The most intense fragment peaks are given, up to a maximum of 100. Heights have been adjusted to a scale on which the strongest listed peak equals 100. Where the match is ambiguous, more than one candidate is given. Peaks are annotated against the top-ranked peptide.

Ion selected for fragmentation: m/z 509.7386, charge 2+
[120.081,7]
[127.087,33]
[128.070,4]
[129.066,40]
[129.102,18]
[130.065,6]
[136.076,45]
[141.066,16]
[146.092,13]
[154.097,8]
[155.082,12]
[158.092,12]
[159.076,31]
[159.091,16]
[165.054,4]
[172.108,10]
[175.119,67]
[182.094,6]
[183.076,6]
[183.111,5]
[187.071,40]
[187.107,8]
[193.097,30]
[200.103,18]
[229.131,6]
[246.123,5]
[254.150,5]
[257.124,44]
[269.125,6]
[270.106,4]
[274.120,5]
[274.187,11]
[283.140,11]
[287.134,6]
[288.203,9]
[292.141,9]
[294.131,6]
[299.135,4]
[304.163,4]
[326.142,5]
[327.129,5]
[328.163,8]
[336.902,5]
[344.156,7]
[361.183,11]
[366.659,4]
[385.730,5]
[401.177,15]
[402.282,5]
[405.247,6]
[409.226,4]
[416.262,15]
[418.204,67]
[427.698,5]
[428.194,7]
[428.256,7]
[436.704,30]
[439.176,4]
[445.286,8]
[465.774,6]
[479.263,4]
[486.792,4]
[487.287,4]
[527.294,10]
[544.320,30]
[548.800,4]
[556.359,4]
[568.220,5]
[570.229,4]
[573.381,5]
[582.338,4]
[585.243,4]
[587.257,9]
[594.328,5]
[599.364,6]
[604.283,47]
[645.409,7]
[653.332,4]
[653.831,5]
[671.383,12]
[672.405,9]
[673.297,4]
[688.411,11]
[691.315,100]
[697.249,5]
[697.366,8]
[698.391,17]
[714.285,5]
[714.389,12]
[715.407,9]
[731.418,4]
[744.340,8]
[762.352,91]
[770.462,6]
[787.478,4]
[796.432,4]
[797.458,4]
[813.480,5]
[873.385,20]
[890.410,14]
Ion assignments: 175.119 is y1 +R, 304.163 is y2 +E, 361.183 is y3 +G, 418.204 is y4 +G, 604.283 is y5 +W, 691.315 is y6 +S, 762.352 is y7 +A, 890.410 is y8 +Q, 129.066 is b2 +GA, 257.124 is b3 +Q, 328.163 is b4 +A, 158.092 is y1-NH3, 287.134 is y2-NH3, 344.156 is y3-NH3, 401.177 is y4-NH3, 587.257 is y5-NH3, 294.131 is y5-NH3^2, 744.340 is y7-H2O, 873.385 is y8-NH3, 436.704 is y8-H2O^2, 229.131 is a3, 141.066 is int. AS-H2O, 159.076 is int. AS, 172.108 is int. AQ-CO, 187.071 is int. GE, 200.103 is int. AQ, 246.123 is int. SW-CO, 274.120 is int. SW, 159.091 is Imm-W
Best candidate: GAQASWGGER 99%
Modified residues: none; Elemental formula: C42H63N15O15; Calculated mass: 1017.4628 Da; Matched intensity: 57%; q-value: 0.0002; Order taken from the database: G1-A2

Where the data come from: Proteins were digested with trypsin.